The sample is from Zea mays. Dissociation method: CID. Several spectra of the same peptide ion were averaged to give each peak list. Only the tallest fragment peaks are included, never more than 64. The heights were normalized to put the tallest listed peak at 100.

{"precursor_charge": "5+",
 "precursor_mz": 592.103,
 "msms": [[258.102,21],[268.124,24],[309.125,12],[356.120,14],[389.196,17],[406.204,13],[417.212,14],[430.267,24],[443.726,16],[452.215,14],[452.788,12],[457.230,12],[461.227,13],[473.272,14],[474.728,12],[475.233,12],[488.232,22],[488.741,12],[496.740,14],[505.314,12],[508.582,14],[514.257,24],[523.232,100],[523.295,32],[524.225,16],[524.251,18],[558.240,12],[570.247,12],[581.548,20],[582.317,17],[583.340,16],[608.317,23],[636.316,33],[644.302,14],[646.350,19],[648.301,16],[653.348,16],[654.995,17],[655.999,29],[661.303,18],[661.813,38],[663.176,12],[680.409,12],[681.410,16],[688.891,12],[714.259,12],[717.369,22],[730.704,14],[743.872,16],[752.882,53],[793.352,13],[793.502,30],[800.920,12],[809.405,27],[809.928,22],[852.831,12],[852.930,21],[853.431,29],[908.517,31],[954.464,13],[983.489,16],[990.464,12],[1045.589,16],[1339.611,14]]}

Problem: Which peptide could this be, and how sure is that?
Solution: {"RDNHIPSTAPYSLAEC[Carbamidomethyl]VHDLLHLAAR": "99%"}

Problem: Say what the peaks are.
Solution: 430.267 = y4, 680.409 = y6, 793.502 = y7, 908.517 = y8, 1045.589 = y9, 523.295 = y9²⁺, 717.369 = y12²⁺, 752.882 = y13²⁺, 809.405 = y14²⁺, 852.930 = y15²⁺, 523.232 = b4, 636.316 = b5, 461.227 = b8²⁺, 496.740 = b9²⁺, 1339.611 = b12, 508.582 = b14³⁺, 644.302 = y11-NH3²⁺, 743.872 = y13-H2O²⁺, 800.920 = y14-NH3²⁺, 452.215 = b8-H2O²⁺, 488.232 = b9-NH3²⁺, 661.303 = b12-H2O²⁺, 661.813 = b12-NH3²⁺, 608.317 = a5, 488.741 = b9-NH3²⁺ 13C, 853.431 = y15²⁺ 13C

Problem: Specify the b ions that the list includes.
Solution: b4, b5, b8, b9, b12 and b14.

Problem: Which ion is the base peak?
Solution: At m/z 523.232: b4, corresponding to the first 4 residues (RDNH), charge 1+.

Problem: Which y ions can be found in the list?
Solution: y4, y6, y7, y8, y9, y12, y13, y14 and y15.